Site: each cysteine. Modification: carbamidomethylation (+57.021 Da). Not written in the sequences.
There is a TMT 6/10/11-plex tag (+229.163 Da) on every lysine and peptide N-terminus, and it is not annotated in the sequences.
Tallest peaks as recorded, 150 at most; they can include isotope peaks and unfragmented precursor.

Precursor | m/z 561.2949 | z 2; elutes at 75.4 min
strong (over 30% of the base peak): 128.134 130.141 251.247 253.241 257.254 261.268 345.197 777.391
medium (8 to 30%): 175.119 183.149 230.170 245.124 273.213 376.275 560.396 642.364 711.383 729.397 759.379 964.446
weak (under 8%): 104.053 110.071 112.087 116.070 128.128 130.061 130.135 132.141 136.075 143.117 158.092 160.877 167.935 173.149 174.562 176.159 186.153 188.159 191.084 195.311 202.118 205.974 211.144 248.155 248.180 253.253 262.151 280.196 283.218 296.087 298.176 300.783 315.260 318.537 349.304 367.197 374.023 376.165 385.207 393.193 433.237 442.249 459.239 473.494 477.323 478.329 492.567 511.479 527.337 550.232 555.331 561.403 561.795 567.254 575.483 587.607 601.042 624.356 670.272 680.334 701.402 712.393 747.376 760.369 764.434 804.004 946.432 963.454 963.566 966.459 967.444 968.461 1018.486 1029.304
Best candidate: DPISSMSR (confident, 99%)
Modifications: only the fixed ones; Monoisotopic mass: 1120.5749 Da; Precursor error: +0.3 ppm; Intensity explained: 47%; Bonds covered: 7 of 7; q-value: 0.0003; Protein match: Heterogeneous nuclear ribonucleoprotein G (MGAL_10B022968, A0A8B6DM48); Order not fixed by the main ion series: none
Annotation: 104.053 (imm M); 112.087 (imm R-NH3); 128.128 (reporter); 128.134 (reporter); 130.135 (reporter); 130.141 (reporter); 158.092 (y(1)-NH3); 175.119 (y(1)); 230.170 (cleaved tag); 245.124 (y(2)-NH3); 262.151 (y(2)); 298.176 (PIS internal); 345.197 (b(1)); 376.165 (y(3)-NH3); 385.207 (PISS internal); 393.193 (y(3)); 442.249 (b(2)); 527.337 (a(3)); 550.232 (y(5)-NH3); 555.331 (b(3)); 567.254 (y(5)); 624.356 (b(4)-H2O); 642.364 (b(4)); 680.334 (y(6)); 701.402 (a(5)); 711.383 (b(5)-H2O); 729.397 (b(5)); 759.379 (y(7)-H2O); 760.369 (y(7)-NH3); 777.391 (y(7))

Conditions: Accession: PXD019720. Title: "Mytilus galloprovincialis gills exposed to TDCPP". The sample material stems from Mytilus galloprovincialis. Experimental condition: run type: fraction series; material: gills; mixed conditions: control, solvent control (acetone) and TDCPP 10 µg/L at 7 and 28 days; extract: high pH reversed-phase peptide fraction; fraction: fraction 4. Digestion enzyme: trypsin. The experiment used LTQ Orbitrap Elite as its mass spectrometer.